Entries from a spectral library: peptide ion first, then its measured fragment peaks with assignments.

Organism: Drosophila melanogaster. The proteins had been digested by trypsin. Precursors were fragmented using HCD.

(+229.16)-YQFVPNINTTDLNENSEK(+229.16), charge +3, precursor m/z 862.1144
110.072 98
120.081 148 imm(F)
136.076 85 imm(Y)
167.082 47
171.077 54
171.113 72
175.119 162
176.160 72
181.098 49
184.109 57
189.088 48
199.109 50
201.124 84
212.104 359
216.099 52
227.859 67
228.135 58
229.156 64
230.171 999 tag ion
232.141 131
301.245 486
311.173 56 internal VPN
325.188 57 internal PNI
326.209 67
329.240 493
358.230 64
376.277 337 y1
393.236 66 b1
488.321 295
505.320 70 y2
521.294 219 b2
527.343 69
592.353 84 y3
599.847 57
600.332 134
640.368 83 a3
659.355 96
668.363 335 b3
669.366 341
706.395 109 y4
713.418 129
716.409 63
739.436 87 a4
758.430 66
759.431 78
767.432 461 b4
768.435 480
835.437 45 y5
836.444 51
888.520 72
905.572 59
906.575 75
949.485 68 y6
978.531 69 b6
979.533 129
1012.586 77
1198.680 150
1352.762 74
1367.769 61
1396.784 759
1495.857 70
1566.889 184
1569.858 50
1570.874 75
Reliability: confident, 99%

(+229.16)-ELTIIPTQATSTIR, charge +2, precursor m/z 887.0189
110.072 146
112.087 75 imm(R-NH3)
115.087 77
116.071 64
120.081 141
136.076 257
158.093 143 y1-NH3
173.150 72
175.119 714 y1
176.160 75
181.098 71 internal PT-H2O
183.150 83
186.154 87
187.145 82 internal LT-CO
188.160 83
199.108 83 internal PT
215.140 119 internal LT
227.859 67
230.171 874 tag ion
271.177 86 y2-NH3
288.204 401 y2
309.156 105 internal PTQ-H2O
317.203 62
327.167 138 internal PTQ
331.219 341 a1
359.214 791 b1
398.205 110 internal PTQA
444.303 136 a2
472.298 409 b2
476.285 58 y4
481.242 56
529.318 146
545.350 94 a3
555.336 198 b3-H2O
573.346 930 b3
577.332 58 y5
642.405 78
658.435 151 a4
668.420 231 b4-H2O
673.376 57
686.430 817 b4
771.520 64 a5
776.430 60 y7
799.515 791 b5
829.480 77
865.011 100
877.477 65 y8
878.020 95 p-H2O^2
930.502 109
956.518 71 y9-H2O
957.504 92 y9-NH3
974.529 999 y9
1087.614 373 y10
1200.697 242 y11
1257.719 77
1301.747 336 y12
1414.830 307 y13
1543.876 136
1573.889 63
1600.899 86
1614.922 94
1615.916 197
1617.921 313
1618.919 400
Reliability: confident, 99%

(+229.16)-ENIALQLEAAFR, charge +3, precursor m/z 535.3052
120.081 310 imm(F)
157.134 41 internal IA-CO
158.093 160 y1-NH3
159.092 60
173.092 41 internal EA-CO
175.119 447 y1
185.129 41 internal IA
186.113 50
190.098 62
191.118 58 internal AF-CO
196.145 64
197.129 88
201.088 90 internal EA
214.156 48 internal LQ-CO
215.140 71 internal LE-CO
219.114 62 internal AF
225.103 64
225.124 62 internal LE-H2O
227.859 79
230.171 143 tag ion
242.150 69 internal LQ
243.135 95 internal LE
245.182 59
248.181 332
256.150 93
279.677 57
305.162 207 y2-NH3
312.199 39
314.172 56 internal LEA
322.189 76 y2
343.256 39
354.167 45
359.214 144 b1
376.199 100 y3-NH3
393.225 106 y3
409.227 46
417.333 50
419.339 113
445.262 77 a2
447.335 74
464.263 337 y4
471.315 44
473.257 999 b2
555.408 45
558.312 58
558.346 369 a3
575.296 52 y5-H2O
586.342 825 b3
593.306 362 y5
600.359 55
629.386 62 a4
631.341 47
657.379 888 b4
706.390 288 y6
743.470 40
762.526 38
770.462 169 b5
787.490 46
817.422 151 y7-NH3
834.451 165 y7
898.524 69 b6
947.534 39 y8
948.539 57
1002.669 39
Reliability: confident, 99%

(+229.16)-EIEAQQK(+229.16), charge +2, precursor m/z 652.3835
110.072 67
147.113 27
173.150 67
176.160 69
176.166 28
186.153 49
188.160 113
200.103 28 internal AQ
201.087 26 internal EA
215.139 26 internal IE-CO
230.170 999 tag ion
243.135 45 internal IE
248.161 21
248.181 29
313.244 26
314.171 26 internal IEA
329.182 22
330.271 24
331.218 296 a1
359.213 643 b1
376.277 317 y1
444.303 138 a2
457.241 25
472.298 277 b2
486.326 28 y2-H2O
487.308 55 y2-NH3
504.336 267 y2
545.304 29
573.348 128 a3
601.341 579 b3
615.367 79 y3-NH3
629.874 29
632.395 178 y3
643.383 62 p-H2O^2
643.875 62 p-NH3^2
644.383 67 a4
672.379 332 b4
675.347 20
686.405 29 y4-NH3
689.406 111
703.432 356 y4
758.463 27
772.443 101 a5
782.427 24 b5-H2O
800.437 337 b5
814.466 37 y5-H2O
815.446 22 y5-NH3
817.463 66
829.502 34
832.475 235 y5
900.499 54 a6
928.494 163 b6
929.481 48
945.560 229 y6
946.505 134
987.514 22
1074.603 124
1127.630 38
1128.617 128
1130.630 22
1131.626 63
1145.641 530
1148.648 204
1149.646 353
Reliability: confident, 99%